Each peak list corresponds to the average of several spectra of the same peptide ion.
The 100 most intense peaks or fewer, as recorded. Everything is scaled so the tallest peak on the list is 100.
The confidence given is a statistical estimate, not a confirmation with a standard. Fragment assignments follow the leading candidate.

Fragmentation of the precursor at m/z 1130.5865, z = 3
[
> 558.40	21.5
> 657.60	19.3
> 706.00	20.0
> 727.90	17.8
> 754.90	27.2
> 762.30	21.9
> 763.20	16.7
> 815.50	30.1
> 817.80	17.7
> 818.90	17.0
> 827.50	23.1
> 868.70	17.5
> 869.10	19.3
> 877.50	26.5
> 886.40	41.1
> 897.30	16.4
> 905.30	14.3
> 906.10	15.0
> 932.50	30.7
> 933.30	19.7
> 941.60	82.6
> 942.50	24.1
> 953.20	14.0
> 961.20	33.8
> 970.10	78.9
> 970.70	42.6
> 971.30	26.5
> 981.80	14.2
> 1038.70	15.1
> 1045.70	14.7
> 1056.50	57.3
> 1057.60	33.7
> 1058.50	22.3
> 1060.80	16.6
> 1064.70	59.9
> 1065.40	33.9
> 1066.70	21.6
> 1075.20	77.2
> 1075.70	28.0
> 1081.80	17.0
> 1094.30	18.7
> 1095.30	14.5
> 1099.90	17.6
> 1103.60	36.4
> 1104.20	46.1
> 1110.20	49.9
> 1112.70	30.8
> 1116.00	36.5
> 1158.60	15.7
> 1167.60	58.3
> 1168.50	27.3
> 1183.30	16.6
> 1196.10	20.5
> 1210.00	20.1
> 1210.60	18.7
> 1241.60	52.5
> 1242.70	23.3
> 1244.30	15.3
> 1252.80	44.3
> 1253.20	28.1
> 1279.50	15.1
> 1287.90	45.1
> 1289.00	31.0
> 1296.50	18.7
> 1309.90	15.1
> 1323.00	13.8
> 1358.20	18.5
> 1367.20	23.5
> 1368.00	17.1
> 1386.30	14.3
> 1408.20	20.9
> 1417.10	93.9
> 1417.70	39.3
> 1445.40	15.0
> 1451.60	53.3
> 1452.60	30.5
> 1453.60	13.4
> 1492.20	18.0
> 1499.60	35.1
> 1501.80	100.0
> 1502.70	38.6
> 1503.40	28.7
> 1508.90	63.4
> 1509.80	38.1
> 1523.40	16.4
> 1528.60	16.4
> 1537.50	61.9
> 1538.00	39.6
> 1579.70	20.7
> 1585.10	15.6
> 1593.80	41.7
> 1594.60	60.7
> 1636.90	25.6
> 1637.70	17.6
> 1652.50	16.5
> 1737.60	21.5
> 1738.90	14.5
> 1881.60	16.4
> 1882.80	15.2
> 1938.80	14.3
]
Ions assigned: 815.50 = y9 | 886.40 = y10 | 1056.50 = y12 | 1241.60 = y14 | 1451.60 = y16 | 1508.90 = y17 | 754.90 = y17^2 | 1579.70 = y18 | 1636.90 = y19 | 1104.20 = y24^2 | 1210.00 = y26^2 | 1386.30 = y29^2 | 1499.60 = y31^2 | 1045.70 = y32^3 | 1064.70 = y33^3 | 1183.30 = b11 | 1296.50 = b12 | 706.00 = b13^2 | 762.30 = b14^2 | 877.50 = b16^2 | 906.10 = b17^2 | 941.60 = b18^2 | 1938.80 = b19 | 970.10 = b19^2 | 1075.20 = b21^2 | 1103.60 = b22^2 | 1167.60 = b23^2 | 1196.10 = b24^2 | 1252.80 = b25^2 | 1287.90 = b26^2 | 1367.20 = b28^2 | 1417.10 = b29^2 | 1445.40 = b30^2 | 1501.80 = b31^2 | 1537.50 = b32^2 | 1593.80 = b33^2 | 932.50 = b18-18^2 | 1158.60 = b23-18^2 | 1358.20 = b28-18^2 | 1057.60 = y12+i | 1242.70 = y14+i | 1452.60 = y16+i | 1509.80 = y17+i
Peptide matches: {"TPGHPETHNPDLNIETGAGPLGQGIASAVGLAIGK": 0.99}
Modifications: none | Calculated mass: 3388.7375 Da | Protein: Probable transketolase (SPBC2G5.05, Q9URM2) | Location: 103-137 | Order taken from the database: T1-P2, P5-E6, T7-N9, P10-D11, E15-T16, P20-L21, S27-A28, G34-K35

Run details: Sample from Schizosaccharomyces pombe. MS2 fragmentation method: CID. The fragment scans are low resolution (about ±0.5 m/z).